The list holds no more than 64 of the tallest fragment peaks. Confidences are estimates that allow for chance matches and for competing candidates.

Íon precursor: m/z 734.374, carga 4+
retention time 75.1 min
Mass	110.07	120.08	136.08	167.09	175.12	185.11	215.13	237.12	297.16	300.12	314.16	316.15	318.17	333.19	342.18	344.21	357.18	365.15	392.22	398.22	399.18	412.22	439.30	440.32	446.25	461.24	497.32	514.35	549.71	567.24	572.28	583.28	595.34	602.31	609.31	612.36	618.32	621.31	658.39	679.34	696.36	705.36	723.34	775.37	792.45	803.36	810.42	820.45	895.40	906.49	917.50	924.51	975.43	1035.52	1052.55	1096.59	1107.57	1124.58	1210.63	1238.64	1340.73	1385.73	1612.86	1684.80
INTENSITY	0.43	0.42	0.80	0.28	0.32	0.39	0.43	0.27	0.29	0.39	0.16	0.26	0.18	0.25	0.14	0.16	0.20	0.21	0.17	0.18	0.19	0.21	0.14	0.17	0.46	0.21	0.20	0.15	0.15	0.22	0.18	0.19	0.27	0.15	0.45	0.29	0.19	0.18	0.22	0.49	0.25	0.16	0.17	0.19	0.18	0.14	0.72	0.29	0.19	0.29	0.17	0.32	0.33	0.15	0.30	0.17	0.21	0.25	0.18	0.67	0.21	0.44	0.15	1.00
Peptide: ALRRDPQSAENFPSDVVELNSYLTGR
Probability correct: 0.90
Modifications: none
Calculated mass: 2933.4631 Da
Matched intensity: 45%
Bond coverage: 11 of 25
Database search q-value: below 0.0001
Species: Corynebacterium glutamicum
Measured neutral mass: 2933.467 Da
Residues the ladder does not order: A1-R4, P6-S8, A9-E10, F12-D15, E18-L19, S21-L23, T24-G25
Fragment assignments: 1684.80 [b15]; 136.08 [immonium Y]; 810.42 [y7]; 1238.64 [b11]; 679.34 [y6-NH3]; 120.08 [immonium F]; 924.51 [b8]; 175.12 [y1]; 1052.55 [y9]; 820.45 [b7-NH3]; 612.36 [b5]; 906.49 [b8-H2O]; 595.34 [b5-NH3]; 1124.58 [b10]; 333.19 [y3]; 696.36 [y6]; 365.15 [internal-NSY]; 1107.57 [b10-NH3]; 497.32 [b4]; 1210.63 [a11]; 1096.59 [a10]; 1035.52 [y9-NH3]

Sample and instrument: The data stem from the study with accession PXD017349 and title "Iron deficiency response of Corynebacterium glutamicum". Sampled organism(s): Corynebacterium glutamicum ATCC 13032. The sample: strain: ATCC 13032; genotype: wild type; material: cells; medium: glucose minimal medium; time: late exponential phase; treatment: regular iron; dose: 36 µM iron. Proteolysis was carried out with trypsin. The peptides were measured on TripleTOF 6600.